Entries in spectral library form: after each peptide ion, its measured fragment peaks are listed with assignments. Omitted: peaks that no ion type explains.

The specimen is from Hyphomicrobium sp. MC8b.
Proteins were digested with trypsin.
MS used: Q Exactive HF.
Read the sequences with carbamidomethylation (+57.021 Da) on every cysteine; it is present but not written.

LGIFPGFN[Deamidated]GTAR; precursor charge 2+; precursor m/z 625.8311
* 820.3938; 100 "y8"
* 120.0807; 91 "immonium F"
* 404.2244; 53 "y4"
* 723.3414; 36 "y7"
* 175.1187; 29 "y1"
* 410.7001; 26 "y8^2"
* 284.1972; 23 "b3"
* 217.1346; 22 "internal-FP-CO"
* 143.1178; 19 "a2"
* 171.1125; 17 "b2"
* 967.4539; 16 "y9"
* 155.0812; 13 "internal-PG"
* 112.0868; 10 "immonium R-NH3"
* 245.1300; 9 "internal-FP"
* 666.3220; 9 "y6"
* 519.2498; 9 "y5"
* 417.1755; 8 "internal-PGFN[Deamidated]"
* 318.1814; 4 "internal-GIF"
* 803.3712; 3 "y8-NH3"
How sure: 99%

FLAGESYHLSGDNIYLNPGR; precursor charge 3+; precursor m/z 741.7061
* 233.1644; 100 "a2"
* 719.3826; 57 "y6"
* 1205.5924; 48 "y11"
* 175.1187; 43 "y1"
* 329.1920; 36 "y3"
* 261.1594; 36 "b2"
* 1319.6725; 29 "y12 13C"
* 556.3189; 28 "y5"
* 1318.6760; 28 "y12"
* 946.5093; 28 "y8"
* 443.2349; 26 "y4"
* 312.1636; 23 "y3-NH3"
* 1455.7289; 16 "y13"
* 1061.5410; 15 "y9"
* 388.1629; 12 "internal-SYH"
* 426.2119; 9 "y4-NH3"
How sure: 90%